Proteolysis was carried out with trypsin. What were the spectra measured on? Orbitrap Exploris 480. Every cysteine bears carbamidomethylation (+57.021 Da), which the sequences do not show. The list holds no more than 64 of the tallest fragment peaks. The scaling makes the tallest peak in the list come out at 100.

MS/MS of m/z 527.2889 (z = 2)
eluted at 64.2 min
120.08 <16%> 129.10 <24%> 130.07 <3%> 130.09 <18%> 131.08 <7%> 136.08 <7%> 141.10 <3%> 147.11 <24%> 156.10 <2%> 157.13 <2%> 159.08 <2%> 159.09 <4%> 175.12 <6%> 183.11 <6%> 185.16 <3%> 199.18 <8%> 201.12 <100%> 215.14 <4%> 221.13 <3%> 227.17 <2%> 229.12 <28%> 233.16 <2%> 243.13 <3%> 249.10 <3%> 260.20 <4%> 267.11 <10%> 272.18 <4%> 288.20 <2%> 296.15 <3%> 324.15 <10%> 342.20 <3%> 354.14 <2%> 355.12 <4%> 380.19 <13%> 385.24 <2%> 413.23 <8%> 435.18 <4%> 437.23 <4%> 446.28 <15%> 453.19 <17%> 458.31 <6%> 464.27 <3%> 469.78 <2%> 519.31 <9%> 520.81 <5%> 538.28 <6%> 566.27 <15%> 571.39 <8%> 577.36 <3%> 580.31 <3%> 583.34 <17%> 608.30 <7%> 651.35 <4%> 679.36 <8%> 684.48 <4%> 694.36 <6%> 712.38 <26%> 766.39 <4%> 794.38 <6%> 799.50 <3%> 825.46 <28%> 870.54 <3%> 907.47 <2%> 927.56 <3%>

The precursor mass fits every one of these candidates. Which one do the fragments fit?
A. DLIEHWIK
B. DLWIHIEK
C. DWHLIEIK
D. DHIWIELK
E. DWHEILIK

Answer: A, DLIEHWIK. Matched b and y fragment ions: 13 for A, 6 for B, 5 for C, 5 for D and 5 for E.

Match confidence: very strong
Ions assigned: y1 147.11, y2 260.20, y3 446.28, y4 583.34, y5 712.38, y6 825.46, y6++ 413.23, y7++ 469.78, b2 229.12, b3 342.20, b5 608.30, b6 794.38, b7 907.47, y1-H2O 129.10, y1-NH3 130.09, y5-H2O 694.36, a2 201.12, a5 580.31, a6 766.39, int(LI-CO) 199.18, int(IE-CO) 215.14, int(LI) 227.17, int(IE) 243.13, int(EH-H2O) 249.10, int(EH) 267.11, int(HW-CO) 296.15, int(HW) 324.15, int(IEH) 380.19, int(EHW-H2O) 435.18, int(HWI) 437.23, int(EHW) 453.19, int(IEHW) 566.27, imm(W) 159.09